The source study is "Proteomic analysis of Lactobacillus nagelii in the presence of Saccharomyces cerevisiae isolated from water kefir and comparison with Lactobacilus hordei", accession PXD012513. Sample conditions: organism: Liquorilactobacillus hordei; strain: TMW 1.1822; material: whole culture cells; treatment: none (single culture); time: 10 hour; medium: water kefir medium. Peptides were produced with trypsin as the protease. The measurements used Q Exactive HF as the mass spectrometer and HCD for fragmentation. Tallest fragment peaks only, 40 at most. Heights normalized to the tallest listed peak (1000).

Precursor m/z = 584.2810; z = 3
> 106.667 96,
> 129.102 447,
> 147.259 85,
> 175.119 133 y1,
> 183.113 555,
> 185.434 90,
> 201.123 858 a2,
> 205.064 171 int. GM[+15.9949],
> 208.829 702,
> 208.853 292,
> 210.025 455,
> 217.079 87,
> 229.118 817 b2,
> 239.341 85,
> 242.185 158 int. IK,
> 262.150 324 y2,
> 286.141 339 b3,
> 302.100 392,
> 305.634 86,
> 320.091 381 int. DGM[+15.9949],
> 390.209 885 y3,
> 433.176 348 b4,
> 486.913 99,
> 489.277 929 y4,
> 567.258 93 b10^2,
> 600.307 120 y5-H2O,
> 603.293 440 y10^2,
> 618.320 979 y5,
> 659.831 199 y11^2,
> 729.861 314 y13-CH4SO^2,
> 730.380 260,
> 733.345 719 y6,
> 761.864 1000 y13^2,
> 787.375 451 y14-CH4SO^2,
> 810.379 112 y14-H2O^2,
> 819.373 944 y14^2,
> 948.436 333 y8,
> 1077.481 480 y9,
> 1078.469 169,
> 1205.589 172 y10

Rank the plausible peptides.
LDGM[+15.9949]IKEQSDEVQSR [very high]

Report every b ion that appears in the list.
b2, b3, b4 and b10.

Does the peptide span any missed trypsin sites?
Cleavage did not occur after K6; the total is 1.